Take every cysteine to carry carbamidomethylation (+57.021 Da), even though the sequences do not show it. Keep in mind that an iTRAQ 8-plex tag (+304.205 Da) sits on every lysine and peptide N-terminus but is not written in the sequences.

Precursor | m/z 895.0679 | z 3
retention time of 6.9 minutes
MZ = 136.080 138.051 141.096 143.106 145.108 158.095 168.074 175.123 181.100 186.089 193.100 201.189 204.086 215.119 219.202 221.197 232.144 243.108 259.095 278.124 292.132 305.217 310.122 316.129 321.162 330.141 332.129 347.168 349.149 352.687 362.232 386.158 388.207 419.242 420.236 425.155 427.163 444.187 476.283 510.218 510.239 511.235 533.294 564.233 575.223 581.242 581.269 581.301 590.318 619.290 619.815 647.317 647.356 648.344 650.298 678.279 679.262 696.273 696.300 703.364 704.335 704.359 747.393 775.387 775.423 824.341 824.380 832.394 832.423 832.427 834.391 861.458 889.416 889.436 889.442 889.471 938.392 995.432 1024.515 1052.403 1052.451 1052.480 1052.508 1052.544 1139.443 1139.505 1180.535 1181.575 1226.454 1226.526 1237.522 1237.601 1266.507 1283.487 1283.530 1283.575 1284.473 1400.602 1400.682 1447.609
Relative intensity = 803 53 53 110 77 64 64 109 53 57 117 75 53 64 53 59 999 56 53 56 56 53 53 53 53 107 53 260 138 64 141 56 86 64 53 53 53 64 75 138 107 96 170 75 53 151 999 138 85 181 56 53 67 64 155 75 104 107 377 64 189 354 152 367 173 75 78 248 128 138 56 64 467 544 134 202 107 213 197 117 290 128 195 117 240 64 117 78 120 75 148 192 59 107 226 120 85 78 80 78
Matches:
  GGGGGGGAGGYQGYGSSGGNQN(+0.98)AYDGR: 98%
PTMs: deamidation on N22; Formula: C102[13C]7H159N36[15N]O43; Theoretical neutral mass: 2682.1598 Da; Error: +8.2 ppm; Share of listed intensity explained: 45%; Backbone bonds with an ion: 21 of 26; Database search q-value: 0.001; Measured neutral mass: 2682.182 Da; Residues whose order the peaks leave open: Q12-G13, G26-R27
Fragment matches:
ion	m/z
y2	232.144
y5	581.269
y6	696.300
b8	775.387
b7	704.359
y10	1052.451
y3	347.168
y13	1283.530
y9	995.432
a11	1024.515
b11	1052.508
b13	1237.601
b4	533.294
b1	362.232
internal GYQ	349.149
b10	889.442
b9	832.423
y3-NH3	330.141
y4	510.239
y8	938.392
y6-NH3	679.262
b5	590.318
b3	476.283
y5-NH3	564.233
y7	824.341
y6-H2O	678.279
y12	1226.526
y1-NH3	158.095
y13-NH3	1266.507
internal QG	186.089
internal NQ	243.108
internal YQ	292.132

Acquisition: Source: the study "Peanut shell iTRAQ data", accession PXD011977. Organism: Arachis hypogaea. Sample details: run type: fraction series; material: shell; extract: high-pH reversed-phase peptide fraction; itraq channels: mixed treatment conditions. The protease used was trypsin. Analysis was carried out on TripleTOF 5600.